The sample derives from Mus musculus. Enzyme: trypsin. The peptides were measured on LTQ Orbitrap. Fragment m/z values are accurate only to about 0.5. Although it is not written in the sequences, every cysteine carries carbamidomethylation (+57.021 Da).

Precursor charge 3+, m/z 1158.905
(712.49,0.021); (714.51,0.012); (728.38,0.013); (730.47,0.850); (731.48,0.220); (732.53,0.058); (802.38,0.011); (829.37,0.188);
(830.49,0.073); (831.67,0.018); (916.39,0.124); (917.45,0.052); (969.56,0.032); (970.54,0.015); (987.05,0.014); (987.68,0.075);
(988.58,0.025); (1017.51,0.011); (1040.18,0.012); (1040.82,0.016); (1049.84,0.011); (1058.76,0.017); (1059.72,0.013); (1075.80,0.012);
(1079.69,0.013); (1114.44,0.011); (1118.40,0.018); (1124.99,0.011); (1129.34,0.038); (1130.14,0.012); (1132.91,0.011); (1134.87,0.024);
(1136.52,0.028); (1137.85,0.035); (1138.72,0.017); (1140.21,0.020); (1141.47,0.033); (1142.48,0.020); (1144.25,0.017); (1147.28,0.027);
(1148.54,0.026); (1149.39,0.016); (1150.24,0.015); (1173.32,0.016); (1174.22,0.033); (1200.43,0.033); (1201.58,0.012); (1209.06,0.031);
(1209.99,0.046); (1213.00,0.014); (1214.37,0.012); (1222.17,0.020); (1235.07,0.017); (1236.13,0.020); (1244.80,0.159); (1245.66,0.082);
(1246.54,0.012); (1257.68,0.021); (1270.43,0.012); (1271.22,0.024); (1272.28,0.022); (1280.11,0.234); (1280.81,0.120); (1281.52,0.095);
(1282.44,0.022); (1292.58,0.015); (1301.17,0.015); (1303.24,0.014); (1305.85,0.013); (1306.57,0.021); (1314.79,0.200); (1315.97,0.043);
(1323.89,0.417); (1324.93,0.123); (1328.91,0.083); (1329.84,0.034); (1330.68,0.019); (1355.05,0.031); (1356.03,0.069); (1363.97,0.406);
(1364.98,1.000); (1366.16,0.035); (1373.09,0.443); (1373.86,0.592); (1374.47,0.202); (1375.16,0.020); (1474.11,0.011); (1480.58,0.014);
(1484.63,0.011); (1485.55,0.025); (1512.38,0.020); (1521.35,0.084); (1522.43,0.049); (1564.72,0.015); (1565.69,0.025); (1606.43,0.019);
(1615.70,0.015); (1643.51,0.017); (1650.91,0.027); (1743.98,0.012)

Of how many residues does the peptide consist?
Residue count: 34.

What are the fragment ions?
712.49 [y7-H2O] | 730.47 [y7] | 731.48 [y7 iso1] | 829.37 [y8] | 830.49 [y8 iso1] | 916.39 [y9 or b16(2+)] | 969.56 [y10-H2O] | 970.54 [y10-H2O iso1] | 987.68 [y10] | 988.58 [y10 iso1] | 1244.80 [b24(2+) or b11] | 1280.11 [b25(2+)] | 1314.79 [b26-H2O(2+)] | 1323.89 [b26(2+)] | 1373.09 [b27(2+)] | 1521.35 [b30(2+)] | 1650.91 [b33(2+)]

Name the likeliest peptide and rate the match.
  DM[+15.9949]GLQELAEQLQTTKEESGAVAAAASVPAQSTAR | 99%

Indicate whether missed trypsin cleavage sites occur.
1: after K15.

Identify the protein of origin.
Apoptosis-associated speck-like protein containing a CARD (Pycard, Q9EPB4), residues 75 to 108.

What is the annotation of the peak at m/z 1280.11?
m/z 1280.11 is labelled b25(2+), which refers to the first 25 residues (DMGLQELAEQLQTTKEESGAVAAAA), charge 2+.